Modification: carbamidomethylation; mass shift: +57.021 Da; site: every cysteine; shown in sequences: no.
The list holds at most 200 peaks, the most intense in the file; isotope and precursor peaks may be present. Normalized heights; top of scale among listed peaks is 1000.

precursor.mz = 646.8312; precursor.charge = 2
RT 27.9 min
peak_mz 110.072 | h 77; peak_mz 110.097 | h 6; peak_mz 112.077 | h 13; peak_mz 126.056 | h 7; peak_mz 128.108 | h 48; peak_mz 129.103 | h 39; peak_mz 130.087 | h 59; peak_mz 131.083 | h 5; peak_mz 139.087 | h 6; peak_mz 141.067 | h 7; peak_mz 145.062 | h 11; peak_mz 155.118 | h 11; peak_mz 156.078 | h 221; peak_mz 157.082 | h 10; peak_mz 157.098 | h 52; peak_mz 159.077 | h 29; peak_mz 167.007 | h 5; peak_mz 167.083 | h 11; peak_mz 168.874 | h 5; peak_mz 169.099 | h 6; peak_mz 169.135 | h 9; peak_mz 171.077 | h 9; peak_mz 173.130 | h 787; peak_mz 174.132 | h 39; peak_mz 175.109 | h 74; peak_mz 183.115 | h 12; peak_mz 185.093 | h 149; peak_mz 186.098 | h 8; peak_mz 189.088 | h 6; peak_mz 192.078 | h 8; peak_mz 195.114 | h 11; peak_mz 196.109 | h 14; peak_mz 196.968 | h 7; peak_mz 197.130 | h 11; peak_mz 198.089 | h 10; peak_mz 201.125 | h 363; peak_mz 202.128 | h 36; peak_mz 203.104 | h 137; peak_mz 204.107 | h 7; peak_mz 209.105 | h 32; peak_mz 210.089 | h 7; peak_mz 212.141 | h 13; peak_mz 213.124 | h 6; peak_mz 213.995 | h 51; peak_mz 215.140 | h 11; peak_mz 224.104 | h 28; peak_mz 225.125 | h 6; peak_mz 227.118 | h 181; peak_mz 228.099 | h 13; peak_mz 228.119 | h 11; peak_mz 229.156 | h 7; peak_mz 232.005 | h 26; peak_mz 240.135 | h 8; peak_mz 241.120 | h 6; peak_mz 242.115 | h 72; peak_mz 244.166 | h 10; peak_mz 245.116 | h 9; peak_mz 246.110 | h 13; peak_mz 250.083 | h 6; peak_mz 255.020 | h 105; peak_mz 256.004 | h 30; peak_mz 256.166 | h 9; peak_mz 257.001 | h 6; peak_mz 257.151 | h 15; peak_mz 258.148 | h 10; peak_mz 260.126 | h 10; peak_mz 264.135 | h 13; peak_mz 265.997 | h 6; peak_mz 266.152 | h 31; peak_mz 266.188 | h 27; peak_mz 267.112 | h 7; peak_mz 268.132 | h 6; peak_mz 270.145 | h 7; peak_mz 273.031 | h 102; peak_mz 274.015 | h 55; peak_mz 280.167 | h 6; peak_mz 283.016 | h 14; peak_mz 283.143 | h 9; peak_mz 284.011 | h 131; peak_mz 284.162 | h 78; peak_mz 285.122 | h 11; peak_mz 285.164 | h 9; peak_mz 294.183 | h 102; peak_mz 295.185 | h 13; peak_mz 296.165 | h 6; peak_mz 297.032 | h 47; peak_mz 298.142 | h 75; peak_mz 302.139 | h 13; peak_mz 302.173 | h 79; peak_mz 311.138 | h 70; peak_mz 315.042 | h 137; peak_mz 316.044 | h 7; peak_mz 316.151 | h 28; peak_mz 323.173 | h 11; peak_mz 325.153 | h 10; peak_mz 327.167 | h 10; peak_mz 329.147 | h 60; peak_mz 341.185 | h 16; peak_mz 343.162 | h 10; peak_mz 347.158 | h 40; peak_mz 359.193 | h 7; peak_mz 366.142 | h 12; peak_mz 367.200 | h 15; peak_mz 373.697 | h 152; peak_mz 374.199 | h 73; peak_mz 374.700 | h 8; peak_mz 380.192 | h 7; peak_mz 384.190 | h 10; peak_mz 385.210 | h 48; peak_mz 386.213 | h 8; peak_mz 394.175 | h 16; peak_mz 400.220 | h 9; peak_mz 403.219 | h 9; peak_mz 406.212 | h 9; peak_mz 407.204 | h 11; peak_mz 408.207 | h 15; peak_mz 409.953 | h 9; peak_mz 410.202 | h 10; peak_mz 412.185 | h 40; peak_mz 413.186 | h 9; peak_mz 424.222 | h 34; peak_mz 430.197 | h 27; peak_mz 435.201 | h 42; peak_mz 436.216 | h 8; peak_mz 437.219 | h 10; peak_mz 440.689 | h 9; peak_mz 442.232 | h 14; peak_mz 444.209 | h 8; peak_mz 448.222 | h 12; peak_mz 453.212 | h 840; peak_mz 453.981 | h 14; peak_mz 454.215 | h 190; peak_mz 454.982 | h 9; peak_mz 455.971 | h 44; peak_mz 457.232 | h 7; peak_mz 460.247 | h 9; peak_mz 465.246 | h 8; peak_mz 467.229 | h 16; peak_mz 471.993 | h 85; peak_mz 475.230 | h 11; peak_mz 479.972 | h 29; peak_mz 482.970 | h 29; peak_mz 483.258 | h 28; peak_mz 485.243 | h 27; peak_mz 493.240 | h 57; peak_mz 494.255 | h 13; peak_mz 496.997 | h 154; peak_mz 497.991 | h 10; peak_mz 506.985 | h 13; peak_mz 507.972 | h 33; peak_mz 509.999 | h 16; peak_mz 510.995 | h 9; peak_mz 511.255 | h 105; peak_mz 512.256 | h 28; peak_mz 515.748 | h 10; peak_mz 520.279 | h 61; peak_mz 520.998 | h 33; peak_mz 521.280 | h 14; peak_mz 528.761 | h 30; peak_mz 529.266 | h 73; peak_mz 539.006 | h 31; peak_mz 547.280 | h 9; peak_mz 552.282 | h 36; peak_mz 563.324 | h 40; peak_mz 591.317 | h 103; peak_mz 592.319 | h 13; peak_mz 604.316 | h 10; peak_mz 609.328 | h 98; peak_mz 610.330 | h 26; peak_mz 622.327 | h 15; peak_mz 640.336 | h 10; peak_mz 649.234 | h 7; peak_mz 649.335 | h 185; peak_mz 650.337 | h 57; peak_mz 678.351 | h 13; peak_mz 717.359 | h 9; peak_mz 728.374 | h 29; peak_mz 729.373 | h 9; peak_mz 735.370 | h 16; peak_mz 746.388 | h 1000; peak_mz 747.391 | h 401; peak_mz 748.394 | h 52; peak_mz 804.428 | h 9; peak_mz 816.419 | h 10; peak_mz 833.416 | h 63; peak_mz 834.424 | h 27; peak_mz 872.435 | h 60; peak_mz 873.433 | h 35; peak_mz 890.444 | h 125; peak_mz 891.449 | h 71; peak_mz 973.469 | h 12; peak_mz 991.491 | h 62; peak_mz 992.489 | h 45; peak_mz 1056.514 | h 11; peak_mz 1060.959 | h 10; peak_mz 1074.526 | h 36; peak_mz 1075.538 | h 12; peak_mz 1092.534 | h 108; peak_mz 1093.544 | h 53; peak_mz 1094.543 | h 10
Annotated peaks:
y1	156.078
y2	227.118
y4	453.212
y5	552.282
y6	649.335
y7	746.388
y7(2+)	373.697
y8	833.416
y9	890.444
y10	991.491
y11	1092.534
b2	201.125
b3	302.173
b4	403.219
b5	460.247
b6	547.280
y2-H2O	209.105
y4-H2O	435.201
y7-H2O	728.374
y8-H2O(2+)	408.207
y9-H2O	872.435
y11-H2O	1074.526
b2-H2O	183.115
b3-H2O	284.162
b4-H2O	385.210
b5-H2O	442.232
b6-H2O	529.266
a2	173.130
int. TG-CO	131.083
int. TG-H2O	141.067
int. GS	145.062
int. SP-CO	157.098
int. TG	159.077
int. SP-H2O	167.083
int. PV-CO	169.135
int. TT-CO	175.109
int. SP	185.093
int. PP	195.114
int. PV	197.130
int. TT	203.104
int. GSP-H2O	224.104
int. TGS-H2O	228.099
int. GSP	242.115
int. TGS	246.110
int. TTG	260.126
int. PPV	294.183
int. PEA	298.142
int. TGSP	343.162
int. TTGS	347.158
int. VTTG	359.193
int. PPVPE	520.279
int. PPVPEA	591.317
immonium H	110.072
y1 13C	157.082
a2 13C	174.132
int. SP 13C	186.098
b2 13C	202.128
int. TT 13C	204.107
y2 13C	228.119
b3-H2O 13C	285.164
int. PPV 13C	295.185
y7(2+) 13C	374.199
y7(2+) 13C2	374.700
b4-H2O 13C	386.213
y4 13C	454.215
int. PPVPE 13C	521.280
int. PPVPEA 13C	592.319
y6 13C	650.337
y7-H2O 13C	729.373
y7 13C	747.391
y7 13C2	748.394
y8 13C	834.424
y9-H2O 13C	873.433
y9 13C	891.449
y10 13C	992.489
y11-H2O 13C	1075.538
y11 13C	1093.544
y11 13C2	1094.543
Interpretation: TVTTGSPPVPEAH
Estimated confidence: 99%
Other contenders: -
Modified residues: none; Formula: C56H89N15O20; Calculated monoisotopic mass: 1291.6408 Da; Backbone bonds with an ion: 10 of 12; From protein: CD164 sialomucin-like 2 protein (CD164L2, Q6UWJ8); Residues: 121-133; Order not fixed by the main ion series: T1-V2, P10-E11

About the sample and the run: Sample organism: Homo sapiens. Fragmentation mode: HCD.